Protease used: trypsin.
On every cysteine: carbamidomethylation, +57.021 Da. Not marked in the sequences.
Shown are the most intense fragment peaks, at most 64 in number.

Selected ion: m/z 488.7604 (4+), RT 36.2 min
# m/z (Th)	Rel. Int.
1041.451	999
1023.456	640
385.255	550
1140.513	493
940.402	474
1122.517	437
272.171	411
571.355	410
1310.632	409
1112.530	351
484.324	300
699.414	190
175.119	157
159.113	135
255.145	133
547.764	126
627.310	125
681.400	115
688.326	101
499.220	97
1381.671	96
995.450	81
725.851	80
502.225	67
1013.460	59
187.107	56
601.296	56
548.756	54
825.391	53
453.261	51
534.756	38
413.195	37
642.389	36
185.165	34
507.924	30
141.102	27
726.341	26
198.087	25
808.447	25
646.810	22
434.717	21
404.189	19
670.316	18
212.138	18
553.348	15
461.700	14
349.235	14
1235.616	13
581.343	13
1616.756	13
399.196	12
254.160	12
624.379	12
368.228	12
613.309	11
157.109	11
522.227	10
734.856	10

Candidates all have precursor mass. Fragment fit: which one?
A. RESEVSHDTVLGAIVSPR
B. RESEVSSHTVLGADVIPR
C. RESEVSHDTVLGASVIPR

Answer: C (RESEVSHDTVLGASVIPR). Matched b and y ions per candidate: 16 for A, 11 for B and 18 for C.

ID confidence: 99%
Fragment ions:
m/z 175.119: y(1)
m/z 272.171: y(2)
m/z 385.255: y(3)
m/z 484.324: y(4)
m/z 571.355: y(5)
m/z 642.389: y(6)
m/z 699.414: y(7)
m/z 502.225: b(4)
m/z 601.296: b(5)
m/z 688.326: b(6)
m/z 825.391: b(7)
m/z 413.195: b(7)++
m/z 940.402: b(8)
m/z 1041.451: b(9)
m/z 627.310: b(11)++
m/z 1310.632: b(12)
m/z 1381.671: b(13)
m/z 734.856: b(14)++
m/z 157.109: y(1)-H2O
m/z 254.160: y(2)-H2O
m/z 255.145: y(2)-NH3
m/z 368.228: y(3)-NH3
m/z 553.348: y(5)-H2O
m/z 624.379: y(6)-H2O
m/z 681.400: y(7)-H2O
m/z 670.316: b(6)-H2O
m/z 404.189: b(7)-H2O++
m/z 461.700: b(8)-H2O++
m/z 1023.456: b(9)-H2O
m/z 1122.517: b(10)-H2O
m/z 646.810: b(12)-H2O++
m/z 725.851: b(14)-H2O++
m/z 726.341: b(14)-NH3++
m/z 1013.460: a(9)
m/z 159.113: int VS-CO
m/z 187.107: int VS